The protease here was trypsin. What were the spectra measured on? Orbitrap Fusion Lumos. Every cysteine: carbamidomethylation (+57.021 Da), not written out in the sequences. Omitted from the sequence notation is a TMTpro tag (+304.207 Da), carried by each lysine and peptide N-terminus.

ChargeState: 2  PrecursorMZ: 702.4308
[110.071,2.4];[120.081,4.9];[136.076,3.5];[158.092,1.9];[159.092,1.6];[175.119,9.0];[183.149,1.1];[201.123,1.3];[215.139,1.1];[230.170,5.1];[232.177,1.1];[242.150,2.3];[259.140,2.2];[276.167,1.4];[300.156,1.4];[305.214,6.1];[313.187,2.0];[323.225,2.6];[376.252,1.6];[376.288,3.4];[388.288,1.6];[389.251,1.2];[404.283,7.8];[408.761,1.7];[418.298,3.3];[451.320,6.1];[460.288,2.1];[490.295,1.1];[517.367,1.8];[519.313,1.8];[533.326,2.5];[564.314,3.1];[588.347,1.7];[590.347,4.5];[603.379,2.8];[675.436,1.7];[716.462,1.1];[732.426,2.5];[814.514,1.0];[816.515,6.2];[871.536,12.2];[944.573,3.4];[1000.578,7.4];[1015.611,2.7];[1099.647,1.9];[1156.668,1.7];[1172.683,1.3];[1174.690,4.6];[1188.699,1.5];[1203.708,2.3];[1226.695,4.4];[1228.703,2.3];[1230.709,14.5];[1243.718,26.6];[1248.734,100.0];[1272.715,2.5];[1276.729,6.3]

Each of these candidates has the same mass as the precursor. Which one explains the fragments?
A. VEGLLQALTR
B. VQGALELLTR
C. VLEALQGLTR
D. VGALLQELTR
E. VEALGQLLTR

VEGLLQALTR, choice A. Matched b and y ions per candidate: 14 for A, 6 for B, 7 for C, 6 for D and 8 for E.

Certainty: 99%
Peak assignments:
158.092 y1-NH3
175.119 y1
259.140 y2-NH3
276.167 y2
300.156 internal EGL
305.214 whole tag
313.187 internal LQA
376.288 a1
389.251 y3
404.283 b1
460.288 y4
533.326 b2
588.347 y5
590.347 b3
814.514 y7
816.515 b5
871.536 y8
944.573 b6
1000.578 y9
1015.611 b7